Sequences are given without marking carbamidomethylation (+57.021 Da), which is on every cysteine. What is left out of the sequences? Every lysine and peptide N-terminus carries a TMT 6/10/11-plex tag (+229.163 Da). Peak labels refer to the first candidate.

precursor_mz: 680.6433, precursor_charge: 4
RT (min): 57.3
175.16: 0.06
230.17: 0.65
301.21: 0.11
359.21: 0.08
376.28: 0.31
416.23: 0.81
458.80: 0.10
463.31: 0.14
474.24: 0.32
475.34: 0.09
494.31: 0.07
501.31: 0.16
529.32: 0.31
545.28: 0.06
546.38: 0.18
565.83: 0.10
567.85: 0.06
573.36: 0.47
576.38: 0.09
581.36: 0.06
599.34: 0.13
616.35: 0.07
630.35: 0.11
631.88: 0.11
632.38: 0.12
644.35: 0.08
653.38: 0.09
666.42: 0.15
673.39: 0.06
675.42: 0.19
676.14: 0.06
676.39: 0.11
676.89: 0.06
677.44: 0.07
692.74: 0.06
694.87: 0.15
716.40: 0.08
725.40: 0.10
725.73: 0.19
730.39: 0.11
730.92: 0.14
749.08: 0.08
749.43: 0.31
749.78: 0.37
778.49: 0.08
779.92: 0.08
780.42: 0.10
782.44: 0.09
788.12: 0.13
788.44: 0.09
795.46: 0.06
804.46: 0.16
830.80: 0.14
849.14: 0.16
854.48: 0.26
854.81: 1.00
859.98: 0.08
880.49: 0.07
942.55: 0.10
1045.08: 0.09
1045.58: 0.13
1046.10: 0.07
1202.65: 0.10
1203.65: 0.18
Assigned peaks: y1 = 376.28 | y2 = 475.34 | y3 = 546.38 | y4 = 675.42 | y5 = 804.46 | y6^2 = 581.36 | y8^2 = 666.42 | y10^2 = 795.46 | y11^2 = 859.98 | y12^3 = 692.74 | b1 = 359.21 | b2 = 474.24 | b3 = 545.28 | b4 = 644.35 | b6^2 = 565.83 | b7^2 = 630.35 | b8^2 = 694.87 | b9^2 = 730.39 | b10^2 = 779.92 | b13^3 = 725.40 | b14^3 = 749.08 | a4 = 616.35 | parent-H2O^4 = 676.14 | parent-NH3^4 = 676.39 | intact tag = 230.17 | b13^3 M+1 = 725.73 | b10^2 M+1 = 780.42
Rank 1: EDAVKEEEAVKEEAVK
Match probability: 99%
Other contenders: none found
PTMs: only the fixed ones
Calculated mass: 2718.5463 Da
Intensity explained: 36%
Bonds covered: 15 of 15
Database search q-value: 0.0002
Precursor neutral mass: 2718.544 Da
Order not shown by the fragments: none

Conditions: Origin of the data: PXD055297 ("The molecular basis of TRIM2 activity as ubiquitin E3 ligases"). The study's record names Homo sapiens and Mus musculus. Sample conditions: method: TMT isobaric labelling, high pH reversed-phase fractionation, nanoLC-MS/MS DDA; fraction: fraction 7. Protease used: trypsin. Fragmentation mode: HCD.